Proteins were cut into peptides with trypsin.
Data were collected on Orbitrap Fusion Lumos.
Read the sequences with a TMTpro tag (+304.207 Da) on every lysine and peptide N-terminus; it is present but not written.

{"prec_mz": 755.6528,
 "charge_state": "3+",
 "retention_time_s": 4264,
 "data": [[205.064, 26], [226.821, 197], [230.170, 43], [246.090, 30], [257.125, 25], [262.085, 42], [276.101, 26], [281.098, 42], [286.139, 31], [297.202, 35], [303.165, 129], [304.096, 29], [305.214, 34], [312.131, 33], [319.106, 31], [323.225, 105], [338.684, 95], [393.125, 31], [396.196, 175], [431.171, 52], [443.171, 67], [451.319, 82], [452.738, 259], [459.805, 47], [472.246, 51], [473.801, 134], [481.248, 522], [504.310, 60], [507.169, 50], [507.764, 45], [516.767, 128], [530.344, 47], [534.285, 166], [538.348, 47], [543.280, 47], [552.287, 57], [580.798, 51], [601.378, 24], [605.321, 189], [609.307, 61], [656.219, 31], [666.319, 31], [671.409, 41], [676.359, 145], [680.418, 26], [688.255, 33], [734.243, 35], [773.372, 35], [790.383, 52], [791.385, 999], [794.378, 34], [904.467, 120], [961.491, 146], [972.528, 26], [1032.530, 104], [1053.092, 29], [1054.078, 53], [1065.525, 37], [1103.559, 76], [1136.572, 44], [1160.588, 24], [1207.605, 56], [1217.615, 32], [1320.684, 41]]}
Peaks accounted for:
int(GGM)	246.090
int(GAAG)	257.125
int(GGM[Oxidation])	262.085
y2	281.098
int(DLG)	286.139
tag ion	305.214
int(GGM[Oxidation]G)	319.106
int(M[Oxidation]GGM)	393.125
b2	534.285
b3	605.321
y7	656.219
b4	676.359
b5-H2O	773.372
b5	791.385
b6	904.467
b7	961.491
b8	1032.530
b9	1103.559
b10	1160.588
b11	1217.615
Match: NDAADLGAAGGM[Oxidation]GGMGGM[Oxidation]GGMM (prob. 35%); NDAADLGAAGGMGGM[Oxidation]GGM[Oxidation]GGMM (prob. 25%); NDAADLGAAGGM[Oxidation]GGMGGMGGM[Oxidation]M (prob. 10%); NDAADLGAAGGMGGM[Oxidation]GGMGGM[Oxidation]M (prob. 10%)
Precursor neutral mass: 2263.937 Da